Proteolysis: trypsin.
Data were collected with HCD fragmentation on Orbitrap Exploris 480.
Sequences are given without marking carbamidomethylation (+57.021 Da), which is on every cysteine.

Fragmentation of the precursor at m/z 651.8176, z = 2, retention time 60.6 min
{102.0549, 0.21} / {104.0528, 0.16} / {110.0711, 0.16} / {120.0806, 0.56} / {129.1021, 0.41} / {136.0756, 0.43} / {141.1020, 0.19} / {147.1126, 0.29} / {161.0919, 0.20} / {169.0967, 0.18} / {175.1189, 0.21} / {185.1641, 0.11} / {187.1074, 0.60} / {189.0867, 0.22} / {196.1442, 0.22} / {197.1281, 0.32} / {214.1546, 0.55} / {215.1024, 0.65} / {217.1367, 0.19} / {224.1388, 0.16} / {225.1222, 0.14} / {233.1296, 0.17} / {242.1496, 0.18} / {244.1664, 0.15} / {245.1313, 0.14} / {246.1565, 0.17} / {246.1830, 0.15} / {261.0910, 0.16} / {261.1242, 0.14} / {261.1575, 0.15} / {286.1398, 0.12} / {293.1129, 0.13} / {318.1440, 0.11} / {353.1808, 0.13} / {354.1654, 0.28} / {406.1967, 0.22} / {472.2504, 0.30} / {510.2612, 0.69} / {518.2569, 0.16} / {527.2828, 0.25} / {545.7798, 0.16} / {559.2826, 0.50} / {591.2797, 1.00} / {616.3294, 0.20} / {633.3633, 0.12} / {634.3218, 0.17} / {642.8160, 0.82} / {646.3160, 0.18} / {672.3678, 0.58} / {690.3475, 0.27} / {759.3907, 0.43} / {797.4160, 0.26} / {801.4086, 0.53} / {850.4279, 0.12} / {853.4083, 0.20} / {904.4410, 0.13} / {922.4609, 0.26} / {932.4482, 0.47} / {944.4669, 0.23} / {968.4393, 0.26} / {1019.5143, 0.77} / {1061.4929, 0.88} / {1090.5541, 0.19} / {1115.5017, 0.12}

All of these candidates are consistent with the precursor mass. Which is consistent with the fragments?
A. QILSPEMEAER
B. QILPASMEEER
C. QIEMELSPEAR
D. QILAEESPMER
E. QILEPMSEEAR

C, sequence QIEMELSPEAR. Totals of matched b and y ions: 4 for A, 3 for B, 9 for C, 3 for D and 5 for E.

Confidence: 99%
Ion assignments: 102.0549 E immonium | 104.0528 M immonium | 175.1189 y1 | 214.1546 a2 | 224.1388 b2-H2O | 225.1222 b2-NH3 | 242.1496 b2 | 246.1565 y2 | 353.1808 b3-H2O | 354.1654 b3-NH3 | 472.2504 y4 | 559.2826 y5 | 642.8160 parent-H2O++ | 672.3678 y6 | 801.4086 y7 | 932.4482 y8 | 1061.4929 y9
Probably co-isolated: TSFDYVPEM(+15.99)AK (2+, m/z 652.29): 147.1126 y1 | 189.0867 b2 | 591.2797 y5 | 690.3475 y6 | 853.4083 y7 | 968.4393 y8 | 1115.5017 y9